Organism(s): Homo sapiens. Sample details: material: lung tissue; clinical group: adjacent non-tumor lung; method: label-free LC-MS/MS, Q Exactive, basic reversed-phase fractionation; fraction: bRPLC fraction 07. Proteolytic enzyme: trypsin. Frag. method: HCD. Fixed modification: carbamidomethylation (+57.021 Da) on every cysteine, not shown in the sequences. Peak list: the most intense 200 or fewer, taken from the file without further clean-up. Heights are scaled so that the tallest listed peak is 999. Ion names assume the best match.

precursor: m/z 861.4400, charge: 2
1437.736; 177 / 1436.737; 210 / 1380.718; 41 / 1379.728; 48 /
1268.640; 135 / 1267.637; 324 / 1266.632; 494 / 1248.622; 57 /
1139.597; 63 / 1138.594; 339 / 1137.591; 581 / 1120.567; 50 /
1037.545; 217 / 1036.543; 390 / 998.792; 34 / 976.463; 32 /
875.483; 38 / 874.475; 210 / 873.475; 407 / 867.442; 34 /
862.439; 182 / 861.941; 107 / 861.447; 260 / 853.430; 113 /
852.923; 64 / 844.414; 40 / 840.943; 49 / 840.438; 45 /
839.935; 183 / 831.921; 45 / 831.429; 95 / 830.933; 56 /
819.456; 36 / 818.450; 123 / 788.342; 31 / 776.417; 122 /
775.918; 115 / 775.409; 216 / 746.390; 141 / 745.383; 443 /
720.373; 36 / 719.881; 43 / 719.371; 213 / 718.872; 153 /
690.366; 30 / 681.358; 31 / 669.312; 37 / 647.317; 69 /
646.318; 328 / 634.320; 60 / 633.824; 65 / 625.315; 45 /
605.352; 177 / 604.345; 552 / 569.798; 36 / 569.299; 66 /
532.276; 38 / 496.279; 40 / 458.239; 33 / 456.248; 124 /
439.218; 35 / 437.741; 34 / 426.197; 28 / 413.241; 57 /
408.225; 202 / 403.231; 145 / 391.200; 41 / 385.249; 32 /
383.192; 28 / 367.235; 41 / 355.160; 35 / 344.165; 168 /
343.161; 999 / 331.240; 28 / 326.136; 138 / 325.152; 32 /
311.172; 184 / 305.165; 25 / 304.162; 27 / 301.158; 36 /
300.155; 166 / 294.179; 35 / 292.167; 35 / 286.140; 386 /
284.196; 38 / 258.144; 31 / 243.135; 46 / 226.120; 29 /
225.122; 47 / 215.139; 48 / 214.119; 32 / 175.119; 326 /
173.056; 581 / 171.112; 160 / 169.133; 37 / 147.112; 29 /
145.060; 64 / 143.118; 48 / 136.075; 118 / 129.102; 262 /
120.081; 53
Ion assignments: 175.119: y(1) | 304.162: y(2) | 403.231: y(3) | 532.276: y(4) | 646.318: y(5) | 745.383: y(6) | 873.475: y(7) | 1036.543: y(8) | 1137.591: y(9) | 569.299: y(9)^2 | 1266.632: y(10) | 633.824: y(10)^2 | 1379.728: y(11) | 690.366: y(11)^2 | 1436.737: y(12) | 718.872: y(12)^2 | 775.409: y(13)^2 | 173.056: b(1) | 286.140: b(2) | 343.161: b(3) | 456.248: b(4) | 1120.567: y(9)-NH3 | 1248.622: y(10)-H2O | 681.358: y(11)-H2O^2 | 325.152: b(3)-H2O | 145.060: a(1) | 258.144: a(2) | 852.923: prec-NH3^2 | 143.118: internal LG-CO | 171.112: internal LG | 214.119: internal VN | 215.139: internal LE-CO | 225.122: internal LE-H2O | 243.135: internal LE | 284.196: internal LGL | 292.167: internal YK | 300.155: internal GLE | 413.241: internal LGLE | 136.075: immonium Y | 301.158: internal GLE+i | 344.165: b(3)+i | 569.798: y(9)^2+i | 634.320: y(10)^2+i | 647.317: y(5)+i | 719.371: y(12)^2+i | 746.390: y(6)+i | 853.430: prec-NH3^2+i | 874.475: y(7)+i | 875.483: y(7)+2i | 1037.545: y(8)+i | 1138.594: y(9)+i | 1139.597: y(9)+2i | 1267.637: y(10)+i | 1268.640: y(10)+2i | 1437.736: y(12)+i
Sequence: (carb)-ELGLETYKVNEVER (almost certain)
Mods: carbamylation on the N-terminus
Theoretical neutral mass: 1720.8632 Da
Bonds covered: 13 of 13
Protein's organism: Homo sapiens
Measured neutral mass: 1720.865 Da